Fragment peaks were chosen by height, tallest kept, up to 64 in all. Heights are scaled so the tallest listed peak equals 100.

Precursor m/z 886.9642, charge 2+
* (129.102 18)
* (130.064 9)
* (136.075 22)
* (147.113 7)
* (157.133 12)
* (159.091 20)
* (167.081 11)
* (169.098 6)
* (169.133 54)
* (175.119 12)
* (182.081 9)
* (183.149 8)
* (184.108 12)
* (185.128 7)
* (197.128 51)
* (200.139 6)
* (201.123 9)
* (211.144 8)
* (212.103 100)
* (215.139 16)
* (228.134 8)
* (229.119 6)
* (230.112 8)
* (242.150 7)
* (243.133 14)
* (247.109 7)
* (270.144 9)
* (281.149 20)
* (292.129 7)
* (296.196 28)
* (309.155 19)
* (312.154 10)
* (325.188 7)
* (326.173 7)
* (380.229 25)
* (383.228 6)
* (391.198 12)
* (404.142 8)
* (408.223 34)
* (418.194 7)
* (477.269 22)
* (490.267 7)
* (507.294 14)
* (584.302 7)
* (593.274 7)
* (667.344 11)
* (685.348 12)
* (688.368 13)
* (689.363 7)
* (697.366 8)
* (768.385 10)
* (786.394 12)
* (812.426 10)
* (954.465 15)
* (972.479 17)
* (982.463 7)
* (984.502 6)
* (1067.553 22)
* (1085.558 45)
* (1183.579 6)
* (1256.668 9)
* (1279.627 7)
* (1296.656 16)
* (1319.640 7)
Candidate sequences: {"TPALSSQTWLPNPVVY": 0.99}
Mods: none | Chemical formula: C83H125N19O24 | Calculated mass: 1771.9145 Da | Mass error: -0.4 ppm | Backbone bonds with an ion: 9 of 15 | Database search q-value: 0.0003 | Source protein: NADH dehydrogenase [ubiquinone] 1 beta subcomplex subunit 10 (NDUFB10, A0A2R8MEQ9) | Organism: Callithrix jacchus | Observed mass: 1771.914 Da | Cleavage: one end was not made by the enzyme | Order taken from the database: T1-A3, S5-Q7, P11-N12, P13-V14
Labelled peaks: Imm-Y 136.075; Imm-W 159.091; y1 182.081; a3 242.150; b3 270.144; y2 281.149; PVV internal 296.196; PNP internal 309.155; LPN internal 325.188; b4 383.228; PNPV internal 408.223; y4 477.269; PNPVV internal 507.294; PALSSQ internal 584.302; b7-H2O 667.344; b7 685.348; y6 688.368; b8-H2O 768.385; b8 786.394; b9-H2O 954.465; b9 972.479; b10-H2O 1067.553; b10 1085.558; b12-NH3 1279.627; b12 1296.656

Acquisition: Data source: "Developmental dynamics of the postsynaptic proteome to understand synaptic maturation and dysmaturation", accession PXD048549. The study's record names Callithrix jacchus and Mus musculus. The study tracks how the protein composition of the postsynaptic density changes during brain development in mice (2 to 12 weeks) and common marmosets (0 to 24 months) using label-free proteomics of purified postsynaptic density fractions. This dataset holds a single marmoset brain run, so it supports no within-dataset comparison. Protease for the digest: trypsin. The measurements used Q Exactive HF-X as the mass spectrometer and HCD for fragmentation.